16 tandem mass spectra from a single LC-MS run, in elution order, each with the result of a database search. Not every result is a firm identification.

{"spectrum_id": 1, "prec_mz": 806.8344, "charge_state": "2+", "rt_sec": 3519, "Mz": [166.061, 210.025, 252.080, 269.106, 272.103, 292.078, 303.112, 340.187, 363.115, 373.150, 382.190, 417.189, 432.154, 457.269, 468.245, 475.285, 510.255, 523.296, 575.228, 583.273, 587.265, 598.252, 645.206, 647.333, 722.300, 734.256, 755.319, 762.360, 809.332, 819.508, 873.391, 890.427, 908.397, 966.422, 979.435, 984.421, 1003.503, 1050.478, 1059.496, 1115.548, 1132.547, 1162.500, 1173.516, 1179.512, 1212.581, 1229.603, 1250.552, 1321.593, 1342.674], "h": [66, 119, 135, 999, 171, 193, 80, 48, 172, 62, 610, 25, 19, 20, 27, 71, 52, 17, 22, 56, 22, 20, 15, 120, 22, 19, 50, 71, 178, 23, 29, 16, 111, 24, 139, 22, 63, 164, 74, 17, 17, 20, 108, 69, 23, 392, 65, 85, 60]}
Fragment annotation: 510.255 (y(4)); 722.300 (y(6) +D[-18.0106]D); 809.332 (y(7) +S); 908.397 (y(8) +V); 979.435 (y(9) +A); 1050.478 (y(10) +A); 1179.512 (y(11) +E); 1250.552 (y(12) +A); 1321.593 (y(13) +A); 292.078 (b(2) +MC[+57.0215]); 363.115 (b(3) +A); 303.112 (internal C[+57.0215]AA); 432.154 (internal C[+57.0215]AAE)
Call: MC[+57.0215]AAEAAVSD[-18.0106]DSFEK - 45% / MC[+57.0215]AAEAAVSDD[-18.0106]SFEK - 40%

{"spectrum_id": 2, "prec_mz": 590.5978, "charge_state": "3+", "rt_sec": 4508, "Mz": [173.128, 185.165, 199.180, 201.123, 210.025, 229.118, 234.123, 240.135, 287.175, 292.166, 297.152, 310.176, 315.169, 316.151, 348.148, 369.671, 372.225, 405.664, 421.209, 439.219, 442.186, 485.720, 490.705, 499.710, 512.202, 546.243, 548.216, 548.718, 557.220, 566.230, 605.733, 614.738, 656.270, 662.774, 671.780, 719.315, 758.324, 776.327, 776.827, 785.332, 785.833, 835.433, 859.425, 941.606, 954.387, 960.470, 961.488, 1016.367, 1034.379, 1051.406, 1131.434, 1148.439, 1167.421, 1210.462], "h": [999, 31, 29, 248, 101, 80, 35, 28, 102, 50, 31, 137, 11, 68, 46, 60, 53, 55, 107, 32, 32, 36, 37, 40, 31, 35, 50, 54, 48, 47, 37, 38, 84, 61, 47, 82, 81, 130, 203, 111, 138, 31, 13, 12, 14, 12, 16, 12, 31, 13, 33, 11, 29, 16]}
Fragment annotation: 310.176 (y(2) +YK); 439.219 (y(3) +E); 859.425 (y(6) +EYK); 960.470 (y(7) +T); 557.220 (y(8)^2+ +D[+37.9469]); 614.738 (y(9)^2+ +D); 785.332 (y(12)^2+ +DLL); 201.123 (b(2) +SI); 316.151 (b(3) +D); 292.166 (y(2)-18); 421.209 (y(3)-18); 548.216 (y(8)-18^2+); 1210.462 (y(9)-18); 605.733 (y(9)-18^2+); 719.315 (y(11)-17^2+); 776.327 (y(12)-18^2+); 776.827 (y(12)-17^2+); 173.128 (a(2)); 229.118 (internal ID); 548.718 (y(8)-18^2+ iso1); 785.833 (y(12)^2+ iso1)
Call: SIDLLDDTEYKEYK and a calcium ion in place of two protons (+37.947 Da), position not fixed by the fragments - 90%

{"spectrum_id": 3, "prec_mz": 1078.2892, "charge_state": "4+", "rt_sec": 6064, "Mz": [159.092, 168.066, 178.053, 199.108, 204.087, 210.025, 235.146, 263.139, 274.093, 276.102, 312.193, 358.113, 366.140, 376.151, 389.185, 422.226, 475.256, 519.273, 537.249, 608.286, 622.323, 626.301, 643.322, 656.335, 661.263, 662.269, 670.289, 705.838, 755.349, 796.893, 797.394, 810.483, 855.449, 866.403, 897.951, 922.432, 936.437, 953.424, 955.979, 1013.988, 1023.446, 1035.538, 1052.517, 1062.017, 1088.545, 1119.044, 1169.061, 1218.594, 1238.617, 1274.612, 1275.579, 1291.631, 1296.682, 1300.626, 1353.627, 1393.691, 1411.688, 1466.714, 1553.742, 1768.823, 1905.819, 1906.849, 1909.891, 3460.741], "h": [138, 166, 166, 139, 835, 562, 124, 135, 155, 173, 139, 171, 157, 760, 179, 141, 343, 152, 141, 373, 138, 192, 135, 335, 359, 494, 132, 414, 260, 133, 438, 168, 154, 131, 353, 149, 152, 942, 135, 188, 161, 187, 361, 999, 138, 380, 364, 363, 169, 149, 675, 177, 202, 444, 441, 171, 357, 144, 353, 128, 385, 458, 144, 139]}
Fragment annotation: 519.273 (y(4)); 656.335 (y(5) +H); 1296.682 (y(11)); 1411.688 (y(12) +D); 897.951 (y(16)^2+); 1169.061 (y(21)^2+); 1218.594 (y(22)^2+ +V); 199.108 (b(2) +TP); 312.193 (b(3) +L); 475.256 (b(4) +Y); 622.323 (b(5) +F); 1035.538 (b(9)); 705.838 (b(12)^2+ +PYD); 855.449 (b(15)^2+ +ISV); 1393.691 (y(12)-18); 1052.517 (y(19)-18^2+); 1291.631 (y(23)-17^2+); 796.893 (b(14)-18^2+); 797.394 (b(14)-17^2+); 376.151 (internal PYD); 661.263 (internal PGMPYD); 662.269 (internal PGMPYD iso1)
Call: TPLYFKPGMPYDISVYVTNPDDSPAKDIDVEALHKDEK picked at isotope +2 - 90%

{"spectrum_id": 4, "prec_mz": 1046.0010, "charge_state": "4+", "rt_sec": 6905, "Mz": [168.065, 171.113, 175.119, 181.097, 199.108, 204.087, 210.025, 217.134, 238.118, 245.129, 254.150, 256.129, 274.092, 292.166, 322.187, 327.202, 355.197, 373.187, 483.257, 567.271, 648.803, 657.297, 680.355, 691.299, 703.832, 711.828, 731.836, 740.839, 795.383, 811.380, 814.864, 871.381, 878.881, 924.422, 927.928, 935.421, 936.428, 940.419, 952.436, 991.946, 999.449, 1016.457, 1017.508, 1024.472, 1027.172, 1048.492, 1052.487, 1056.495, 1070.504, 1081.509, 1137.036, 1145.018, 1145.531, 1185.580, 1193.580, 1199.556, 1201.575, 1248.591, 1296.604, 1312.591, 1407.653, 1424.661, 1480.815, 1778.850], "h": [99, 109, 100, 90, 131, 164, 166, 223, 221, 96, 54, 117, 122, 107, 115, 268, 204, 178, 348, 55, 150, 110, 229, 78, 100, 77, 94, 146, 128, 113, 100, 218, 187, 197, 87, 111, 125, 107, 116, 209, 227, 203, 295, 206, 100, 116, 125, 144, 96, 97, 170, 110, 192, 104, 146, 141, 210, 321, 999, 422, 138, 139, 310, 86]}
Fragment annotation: 175.119 (y(1) +R); 322.187 (y(2) +F); 567.271 (y(4) +NM); 680.355 (y(5) +L); 795.383 (y(6) +D); 924.422 (y(7) +E); 1052.487 (y(8) +Q); 1199.556 (y(9) +F); 1296.604 (y(10) +P); 648.803 (y(10)^2+); 1424.661 (y(11) +Q); 1778.850 (y(15)); 292.166 (b(2) +YK); 1145.018 (b(20)^2+); 1201.575 (b(21)^2+ +L); 703.832 (y(11)-18^2+); 238.118 (internal PTG-18); 256.129 (internal PTG); 355.197 (internal PTGV); 373.187 (internal QPF); 483.257 (internal PTGVQ)
Call: YKPPPNEAFTDSSHTVM[+15.9949]EIQLPTGVQPFQEDLNMFR picked at isotope +1 - 75% / YKPPPNEAFTDSSH[+15.9949]TVMEIQLPTGVQPFQEDLNMFR picked at isotope +1 - 5% / another sequence or form - 20%

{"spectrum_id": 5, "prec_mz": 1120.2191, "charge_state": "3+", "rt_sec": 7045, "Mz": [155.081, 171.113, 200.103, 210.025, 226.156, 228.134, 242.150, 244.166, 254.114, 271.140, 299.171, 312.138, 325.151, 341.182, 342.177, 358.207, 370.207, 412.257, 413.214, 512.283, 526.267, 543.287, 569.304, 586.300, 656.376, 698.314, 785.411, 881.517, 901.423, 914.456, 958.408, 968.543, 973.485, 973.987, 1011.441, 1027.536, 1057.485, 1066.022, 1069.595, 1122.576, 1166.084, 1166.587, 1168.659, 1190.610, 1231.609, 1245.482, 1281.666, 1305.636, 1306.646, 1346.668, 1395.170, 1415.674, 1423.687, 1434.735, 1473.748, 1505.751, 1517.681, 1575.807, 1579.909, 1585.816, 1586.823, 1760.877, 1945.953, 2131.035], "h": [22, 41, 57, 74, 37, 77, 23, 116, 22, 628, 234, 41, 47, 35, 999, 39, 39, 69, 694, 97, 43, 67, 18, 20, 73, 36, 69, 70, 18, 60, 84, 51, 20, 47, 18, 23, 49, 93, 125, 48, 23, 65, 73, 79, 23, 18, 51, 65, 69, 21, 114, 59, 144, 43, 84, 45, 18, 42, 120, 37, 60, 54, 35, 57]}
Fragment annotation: 244.166 (y(2) +PK); 358.207 (y(3) +N); 543.287 (y(5) +QG); 656.376 (y(6) +L); 785.411 (y(7) +E); 914.456 (y(8) +E); 1027.536 (y(9) +I); 1190.610 (y(10) +Y); 1305.636 (y(11) +D); 1575.807 (y(14) +AAK); 1760.877 (y(16) +GQ); 1945.953 (y(18) +GQ); 973.485 (y(18)^2+); 1166.587 (y(22)^2+); 271.140 (b(2) +[+43.0058]-VQ); 342.177 (b(3) +A); 413.214 (b(4) +A); 512.283 (b(5) +V); 569.304 (b(6) +G); 226.156 (y(2)-18); 341.182 (y(3)-17); 526.267 (y(5)-17); 1415.674 (y(27)-17^2+); 254.114 (b(2)-17); 325.151 (b(3)-17); 155.081 (internal GP); 171.113 (internal AV); 200.103 (internal QA); 228.134 (internal AVG); 242.150 (internal LQ); 299.171 (internal LQG); 370.207 (internal QAAV); 1306.646 (y(11) iso1)
Call: [+43.0058]-VQAAVGPMTESLGEGQGQAAKDYIEELQGNPK - 90%

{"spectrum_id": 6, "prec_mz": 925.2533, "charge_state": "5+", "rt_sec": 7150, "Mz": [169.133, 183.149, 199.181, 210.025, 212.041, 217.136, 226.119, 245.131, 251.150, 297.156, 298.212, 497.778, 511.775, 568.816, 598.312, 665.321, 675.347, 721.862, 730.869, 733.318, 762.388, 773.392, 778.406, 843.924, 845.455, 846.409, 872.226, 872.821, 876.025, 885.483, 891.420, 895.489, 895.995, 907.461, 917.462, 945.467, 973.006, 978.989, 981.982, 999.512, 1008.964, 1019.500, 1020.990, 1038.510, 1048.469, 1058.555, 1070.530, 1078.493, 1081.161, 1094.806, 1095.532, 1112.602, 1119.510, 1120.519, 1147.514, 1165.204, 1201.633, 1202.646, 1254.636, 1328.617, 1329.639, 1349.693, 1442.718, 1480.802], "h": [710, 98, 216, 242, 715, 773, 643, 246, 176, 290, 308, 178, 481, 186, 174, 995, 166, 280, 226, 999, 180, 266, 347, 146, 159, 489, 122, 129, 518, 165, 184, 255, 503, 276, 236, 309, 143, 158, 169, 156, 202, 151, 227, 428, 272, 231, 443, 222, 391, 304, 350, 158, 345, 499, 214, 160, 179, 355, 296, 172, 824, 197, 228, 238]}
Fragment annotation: 733.318 (y(6)); 846.409 (y(7) +L); 945.467 (y(8) +V); 1058.555 (y(9) +L); 598.312 (y(10)^2+ +H); 1349.693 (y(12) +PG); 675.347 (y(12)^2+); 1078.493 (y(18)^2+); 245.131 (b(2) +IM); 730.869 (y(13)-17^2+); 999.512 (b(9)-17); 1112.602 (b(10)-17); 217.136 (a(2)); 297.156 (internal PQA)
Call: IMPQASFLQLHIVSETVADVFHDC[+57.0215]C[+57.0215]KDQPGHLVLPC[+57.0215]AEEK picked at isotope +3 - 55% / another sequence or form - 45%

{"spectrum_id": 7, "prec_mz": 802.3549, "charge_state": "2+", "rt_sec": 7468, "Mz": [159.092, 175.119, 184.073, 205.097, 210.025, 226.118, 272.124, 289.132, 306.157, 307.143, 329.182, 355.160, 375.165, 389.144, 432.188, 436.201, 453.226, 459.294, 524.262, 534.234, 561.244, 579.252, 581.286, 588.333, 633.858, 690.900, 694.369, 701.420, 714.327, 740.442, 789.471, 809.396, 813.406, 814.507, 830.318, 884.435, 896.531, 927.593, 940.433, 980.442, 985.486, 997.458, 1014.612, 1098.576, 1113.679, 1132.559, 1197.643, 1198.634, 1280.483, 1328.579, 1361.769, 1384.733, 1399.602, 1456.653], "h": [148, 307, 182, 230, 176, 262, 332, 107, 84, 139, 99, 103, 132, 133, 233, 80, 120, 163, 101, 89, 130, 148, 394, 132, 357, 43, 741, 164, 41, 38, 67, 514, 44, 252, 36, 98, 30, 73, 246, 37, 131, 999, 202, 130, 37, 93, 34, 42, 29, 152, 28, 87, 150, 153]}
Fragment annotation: 175.119 (y(1) +R); 306.157 (y(2) +M); 453.226 (y(3) +F); 524.262 (y(4) +A); 581.286 (y(5) +G); 694.369 (y(6) +L); 809.396 (y(7) +D); 940.433 (y(8) +M); 997.458 (y(9) +G); 1328.579 (y(12) +D[-18.0106]SF); 1399.602 (y(13) +A); 1456.653 (y(14) +G); 205.097 (b(2) +FG); 289.132 (y(2)-17); 436.201 (y(3)-17); 980.442 (y(9)-17); 389.144 (internal D[-18.0106]SFG)
Call: FGAD[-18.0106]SFGMDLGAFMR - 75% / FGADS[-18.0106]FGMDLGAFMR - 10%

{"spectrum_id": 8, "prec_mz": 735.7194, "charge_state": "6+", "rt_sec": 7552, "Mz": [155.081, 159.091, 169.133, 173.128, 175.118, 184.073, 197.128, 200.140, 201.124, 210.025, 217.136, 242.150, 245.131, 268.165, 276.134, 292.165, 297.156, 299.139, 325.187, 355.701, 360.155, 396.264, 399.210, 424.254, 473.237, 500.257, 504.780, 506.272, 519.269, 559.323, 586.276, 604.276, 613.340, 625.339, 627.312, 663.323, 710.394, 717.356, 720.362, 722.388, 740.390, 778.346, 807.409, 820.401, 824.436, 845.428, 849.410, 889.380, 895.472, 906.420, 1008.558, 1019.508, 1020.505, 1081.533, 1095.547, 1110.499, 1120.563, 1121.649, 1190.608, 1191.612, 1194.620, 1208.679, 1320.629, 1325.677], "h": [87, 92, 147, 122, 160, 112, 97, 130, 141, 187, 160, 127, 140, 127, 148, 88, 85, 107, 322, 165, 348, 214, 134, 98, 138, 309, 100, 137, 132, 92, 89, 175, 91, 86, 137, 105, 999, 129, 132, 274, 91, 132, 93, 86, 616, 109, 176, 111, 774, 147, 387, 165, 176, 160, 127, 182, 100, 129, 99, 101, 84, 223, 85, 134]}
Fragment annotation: 175.118 (y(1) +R); 399.210 (y(3) +SH); 500.257 (y(4) +T); 613.340 (y(5) +I); 710.394 (y(6) +P); 355.701 (y(6)^2+); 824.436 (y(7) +N); 895.472 (y(8) +A); 1008.558 (y(9) +L); 504.780 (y(9)^2+); 1121.649 (y(10) +L); 1208.679 (y(11) +S); 722.388 (b(6)); 1081.533 (b(9) +PFD); 1194.620 (b(10) +I); 807.409 (y(7)-17); 299.139 (a(2)); 155.081 (internal PG); 169.133 (internal VP-28); 173.128 (internal SL-28); 197.128 (internal VP); 201.124 (internal SL); 217.136 (internal IM-28); 242.150 (internal IQ); 245.131 (internal IM); 268.165 (internal PGL); 276.134 (internal FQ); 292.165 (internal YK); 325.187 (internal PVQ); 360.155 (internal PFD); 424.254 (internal VPVQ); 473.237 (internal LPFD); 519.269 (internal PAHNV); 604.276 (internal PFDIM); 627.312 (internal PGLPFD)
Call: YYKPGLPFDIMIQVGFQDGSPAHNVPVQVSLLANPITSHR picked at isotope +3 - 65% / YYKPGLPFDIMIQVGFQDGSPAHN[+0.9840]VPVQVSLLANPITSHR picked at isotope +2 - 15% / another sequence or form - 20%

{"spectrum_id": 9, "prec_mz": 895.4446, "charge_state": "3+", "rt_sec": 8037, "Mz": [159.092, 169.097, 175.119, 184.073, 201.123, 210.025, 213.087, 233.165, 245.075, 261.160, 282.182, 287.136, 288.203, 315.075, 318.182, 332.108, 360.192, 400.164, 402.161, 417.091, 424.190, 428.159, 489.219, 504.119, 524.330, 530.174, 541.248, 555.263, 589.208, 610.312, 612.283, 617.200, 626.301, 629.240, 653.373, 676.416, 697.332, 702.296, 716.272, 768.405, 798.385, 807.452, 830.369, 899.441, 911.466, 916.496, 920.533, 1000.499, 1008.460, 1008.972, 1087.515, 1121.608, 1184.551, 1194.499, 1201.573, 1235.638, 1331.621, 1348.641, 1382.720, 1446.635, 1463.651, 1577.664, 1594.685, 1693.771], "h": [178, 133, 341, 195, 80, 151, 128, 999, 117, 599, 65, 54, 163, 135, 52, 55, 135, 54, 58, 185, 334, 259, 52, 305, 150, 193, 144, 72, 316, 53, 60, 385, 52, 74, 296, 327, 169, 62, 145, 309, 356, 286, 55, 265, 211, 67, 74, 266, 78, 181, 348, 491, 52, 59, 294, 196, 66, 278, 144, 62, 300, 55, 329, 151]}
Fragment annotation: 175.119 (y(1) +R); 555.263 (y(4) +HQD); 626.301 (y(5) +A); 697.332 (y(6) +A); 798.385 (y(7) +T); 911.466 (y(8) +I); 1121.608 (y(10) +PL); 1235.638 (y(11) +N); 1382.720 (y(12) +F); 424.190 (b(3) +M[+15.9949]LY); 360.192 (b(3)-64); 332.108 (internal SDE); 159.092 (immonium W)
Call: M[+15.9949]LYFWISDEVFNPLITAAHQDR picked at isotope +2 - 90%

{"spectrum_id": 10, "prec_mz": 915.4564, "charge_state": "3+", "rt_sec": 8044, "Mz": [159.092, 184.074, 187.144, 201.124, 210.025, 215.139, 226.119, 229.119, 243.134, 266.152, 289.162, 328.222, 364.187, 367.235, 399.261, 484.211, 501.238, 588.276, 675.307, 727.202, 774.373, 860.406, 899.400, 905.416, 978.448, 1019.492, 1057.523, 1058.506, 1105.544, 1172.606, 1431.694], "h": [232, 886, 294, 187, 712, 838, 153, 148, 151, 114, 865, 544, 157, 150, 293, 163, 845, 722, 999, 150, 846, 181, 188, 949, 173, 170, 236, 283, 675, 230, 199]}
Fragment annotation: 289.162 (y(2) +NR); 501.238 (y(4) +PD); 588.276 (y(5) +S); 675.307 (y(6) +S); 774.373 (y(7) +V); 905.416 (y(8) +M); 1105.544 (y(10) +SI); 215.139 (b(2) +TL); 328.222 (b(3) +L); 399.261 (b(4) +A); 484.211 (y(4)-17); 187.144 (a(2)); 201.124 (internal SI); 159.092 (immonium W)
Call: TLLAVGGW[+15.9949]NFGTQQFSIMVSSPDNR picked at isotope +3 - 90%

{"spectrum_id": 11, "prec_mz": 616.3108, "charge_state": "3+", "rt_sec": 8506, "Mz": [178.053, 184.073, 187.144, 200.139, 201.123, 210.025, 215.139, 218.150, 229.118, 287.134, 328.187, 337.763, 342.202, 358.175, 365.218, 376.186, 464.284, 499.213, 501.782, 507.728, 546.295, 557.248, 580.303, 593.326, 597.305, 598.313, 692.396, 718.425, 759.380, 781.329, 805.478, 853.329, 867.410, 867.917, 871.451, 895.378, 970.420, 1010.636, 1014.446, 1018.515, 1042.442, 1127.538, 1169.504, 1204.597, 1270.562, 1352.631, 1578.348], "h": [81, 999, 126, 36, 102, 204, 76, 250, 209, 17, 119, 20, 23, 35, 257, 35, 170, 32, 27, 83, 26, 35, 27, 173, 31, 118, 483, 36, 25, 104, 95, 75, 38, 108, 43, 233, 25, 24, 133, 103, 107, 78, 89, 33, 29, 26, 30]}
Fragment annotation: 218.150 (y(2) +AK); 365.218 (y(3) +F); 464.284 (y(4) +V); 593.326 (y(5) +E); 692.396 (y(6) +V); 805.478 (y(7) +L); 759.380 (y(13)^2+); 867.410 (y(15)^2+ +TD); 215.139 (b(2) +LT); 781.329 (b(7)); 895.378 (b(8) +N); 1042.442 (b(9) +F); 200.139 (y(2)-18); 201.123 (y(2)-17); 187.144 (a(2)); 1014.446 (a(9)); 229.118 (internal VE); 328.187 (internal VEV); 342.202 (internal LVE); 358.175 (internal EVF-18); 376.186 (internal EVF)
Call: LTDNSLDNFLVEVFAK with a sodium ion in place of a proton (+21.982 Da) (unlocalised) - 90%

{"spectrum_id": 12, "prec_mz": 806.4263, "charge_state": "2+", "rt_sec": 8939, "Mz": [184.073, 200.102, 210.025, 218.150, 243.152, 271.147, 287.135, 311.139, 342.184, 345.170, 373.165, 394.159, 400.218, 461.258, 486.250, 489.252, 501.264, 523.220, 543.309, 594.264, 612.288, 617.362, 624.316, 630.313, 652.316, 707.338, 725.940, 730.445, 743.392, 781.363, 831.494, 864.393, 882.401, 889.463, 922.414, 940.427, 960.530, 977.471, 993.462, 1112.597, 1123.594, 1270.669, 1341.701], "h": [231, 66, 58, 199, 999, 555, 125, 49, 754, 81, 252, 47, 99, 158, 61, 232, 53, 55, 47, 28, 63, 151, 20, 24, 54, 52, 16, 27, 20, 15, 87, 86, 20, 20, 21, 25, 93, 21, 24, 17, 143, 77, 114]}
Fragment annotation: 218.150 (y(2) +KA); 617.362 (y(6)); 730.445 (y(7) +I); 831.494 (y(8) +T); 960.530 (y(9) +E); 1123.594 (y(10) +Y); 1270.669 (y(11) +F); 1341.701 (y(12) +A); 271.147 (b(2) +[+26.0157]-LM); 342.184 (b(3) +A); 489.252 (b(4) +F); 652.316 (b(5) +Y); 781.363 (b(6) +E); 882.401 (b(7) +T); 864.393 (b(7)-18); 977.471 (b(8)-18); 243.152 (a(2)); 461.258 (a(4)); 624.316 (a(5)); 200.102 (internal QA); 287.135 (internal SQA); 311.139 (internal FY); 394.159 (internal YET); 400.218 (internal ISQA)
Call: [+26.0157]-LMAFYETISQAIKA - 90%

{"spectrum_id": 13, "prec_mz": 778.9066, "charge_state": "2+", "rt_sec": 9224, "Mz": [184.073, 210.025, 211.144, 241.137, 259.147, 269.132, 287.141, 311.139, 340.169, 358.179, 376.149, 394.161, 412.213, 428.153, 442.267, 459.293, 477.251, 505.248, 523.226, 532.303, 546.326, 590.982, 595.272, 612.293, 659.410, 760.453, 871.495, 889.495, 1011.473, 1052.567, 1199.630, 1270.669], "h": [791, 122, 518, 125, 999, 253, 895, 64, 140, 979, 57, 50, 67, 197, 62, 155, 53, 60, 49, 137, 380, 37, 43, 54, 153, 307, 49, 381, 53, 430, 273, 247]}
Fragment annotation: 459.293 (y(4)); 546.326 (y(5) +S); 659.410 (y(6) +I); 760.453 (y(7) +T); 889.495 (y(8) +E); 1052.567 (y(9) +Y); 1199.630 (y(10) +F); 1270.669 (y(11) +A); 287.141 (b(2) +[+42.0106]-LM); 358.179 (b(3) +A); 505.248 (b(4) +F); 1011.473 (b(8)); 442.267 (y(4)-17); 871.495 (y(8)-18); 269.132 (b(2)-18); 340.169 (b(3)-18); 259.147 (a(2)); 477.251 (a(4)); 311.139 (internal FY); 376.149 (internal YET-18); 394.161 (internal YET)
Call: [+42.0106]-LMAFYETISQAIK - 80% / another sequence or form - 20%

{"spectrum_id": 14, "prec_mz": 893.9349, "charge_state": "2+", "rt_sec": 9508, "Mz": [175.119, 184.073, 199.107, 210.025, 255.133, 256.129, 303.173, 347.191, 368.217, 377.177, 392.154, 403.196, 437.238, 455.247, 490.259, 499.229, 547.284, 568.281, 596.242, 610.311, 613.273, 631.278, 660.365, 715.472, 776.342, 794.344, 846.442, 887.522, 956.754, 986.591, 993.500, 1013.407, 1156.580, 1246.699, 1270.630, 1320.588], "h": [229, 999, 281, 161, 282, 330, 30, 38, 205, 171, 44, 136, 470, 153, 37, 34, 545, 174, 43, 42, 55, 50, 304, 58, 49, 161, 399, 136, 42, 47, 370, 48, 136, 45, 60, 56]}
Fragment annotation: 175.119 (y(1) +R); 377.177 (y(3) +SD); 490.259 (y(4) +L); 547.284 (y(5) +G); 660.365 (y(6) +I); 846.442 (y(7) +W); 993.500 (y(8) +F); 1156.580 (y(9) +Y); 1270.630 (y(10) +N); 199.107 (b(2) +[+27.9949]-IG); 256.129 (b(3) +G); 403.196 (b(4) +F); 631.278 (b(6) +NN); 794.344 (b(7) +Y); 499.229 (b(5)-18); 613.273 (b(6)-18); 776.342 (b(7)-18); 392.154 (internal NNY)
Call: [+27.9949]-IGGFNNYFWIGLSDR - 90%

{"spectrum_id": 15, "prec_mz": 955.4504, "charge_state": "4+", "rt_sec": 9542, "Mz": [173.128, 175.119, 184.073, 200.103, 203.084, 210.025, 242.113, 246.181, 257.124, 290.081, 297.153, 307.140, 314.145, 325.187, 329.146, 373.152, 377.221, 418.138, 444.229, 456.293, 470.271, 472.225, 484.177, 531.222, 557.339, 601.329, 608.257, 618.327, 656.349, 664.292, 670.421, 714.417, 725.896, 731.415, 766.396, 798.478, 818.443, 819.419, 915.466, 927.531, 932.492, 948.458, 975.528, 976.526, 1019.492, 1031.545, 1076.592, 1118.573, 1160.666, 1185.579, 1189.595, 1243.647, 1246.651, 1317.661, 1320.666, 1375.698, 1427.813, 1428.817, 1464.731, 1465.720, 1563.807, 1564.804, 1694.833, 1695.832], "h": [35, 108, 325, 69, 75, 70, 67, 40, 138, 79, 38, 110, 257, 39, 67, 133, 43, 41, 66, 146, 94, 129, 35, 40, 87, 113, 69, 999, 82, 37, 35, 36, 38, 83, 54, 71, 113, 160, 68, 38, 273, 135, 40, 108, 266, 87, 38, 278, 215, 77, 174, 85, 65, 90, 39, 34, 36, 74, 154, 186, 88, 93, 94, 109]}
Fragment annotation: 246.181 (y(2) +VK); 377.221 (y(3) +M); 618.327 (y(6) +PGS); 731.415 (y(7) +L); 818.443 (y(8) +S); 932.492 (y(9) +N); 1031.545 (y(10) +V); 1118.573 (y(11) +S); 1246.651 (y(12) +Q); 1375.698 (y(13) +E); 915.466 (y(9)-17); 242.113 (internal PGS); 329.146 (internal QEA); 373.152 (internal PGSM); 418.138 (internal C[+57.0215]EQ); 444.229 (internal IAMQ); 472.225 (internal PGSMV); 531.222 (internal LC[+57.0215]EQ)
Call: GSDNDASM[+15.9949]TAFVLIAMQEASLLC[+57.0215]EQSVNSLPGSMVK picked at isotope +2 - 50% / GSDNDASMTAFVLIAM[+15.9949]QEASLLC[+57.0215]EQSVNSLPGSMVK picked at isotope +2 - 25% / GSDN[+0.9840]DASM[+15.9949]TAFVLIAMQEASLLC[+57.0215]EQSVNSLPGSMVK picked at isotope +1 - 10% / another sequence or form - 15%

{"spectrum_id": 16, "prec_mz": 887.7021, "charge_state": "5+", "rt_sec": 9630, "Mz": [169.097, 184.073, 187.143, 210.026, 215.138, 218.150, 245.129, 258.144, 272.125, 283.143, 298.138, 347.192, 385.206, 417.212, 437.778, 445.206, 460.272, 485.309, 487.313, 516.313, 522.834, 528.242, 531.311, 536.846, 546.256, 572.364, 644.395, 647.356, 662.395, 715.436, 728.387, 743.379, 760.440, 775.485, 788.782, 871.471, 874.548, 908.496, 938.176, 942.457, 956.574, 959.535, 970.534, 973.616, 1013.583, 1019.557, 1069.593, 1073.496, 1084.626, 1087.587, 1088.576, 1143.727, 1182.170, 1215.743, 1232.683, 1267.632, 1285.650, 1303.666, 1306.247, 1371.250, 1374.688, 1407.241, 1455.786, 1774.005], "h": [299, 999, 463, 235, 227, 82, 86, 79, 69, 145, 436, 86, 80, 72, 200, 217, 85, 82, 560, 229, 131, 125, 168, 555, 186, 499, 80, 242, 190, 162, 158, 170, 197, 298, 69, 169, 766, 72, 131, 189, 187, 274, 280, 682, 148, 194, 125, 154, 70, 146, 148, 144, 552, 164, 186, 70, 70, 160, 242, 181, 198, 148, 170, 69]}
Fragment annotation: 347.192 (y(3) +AEK); 460.272 (y(4) +L); 531.311 (y(5) +A); 644.395 (y(6) +L); 715.436 (y(7) +A); 956.574 (y(9) +QL); 1084.626 (y(10) +Q); 1774.005 (y(16)); 1182.170 (y(21)^2+); 1232.683 (y(22)^2+ +T); 662.395 (b(6)); 775.485 (b(7) +I); 874.548 (b(8) +V); 437.778 (b(8)^2+); 973.616 (b(9) +V); 487.313 (b(9)^2+); 536.846 (b(10)^2+ +V); 1143.727 (b(11) +A); 572.364 (b(11)^2+); 258.144 (y(2)-18); 169.097 (internal PA); 245.129 (internal FP); 298.138 (internal PAE); 385.206 (internal ALAE); 445.206 (internal FPAE); 546.256 (internal PAEFT)
Call: ILAHNLIVVVAAYFPAEFTPEIHLSVDKFLQQLALALAEK picked at isotope +2 - 90%

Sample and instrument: Source species: Salmo salar. Conditions of this sample: material: blood plasma. Digestion was done with trypsin. For these measurements the instrument was Q Exactive.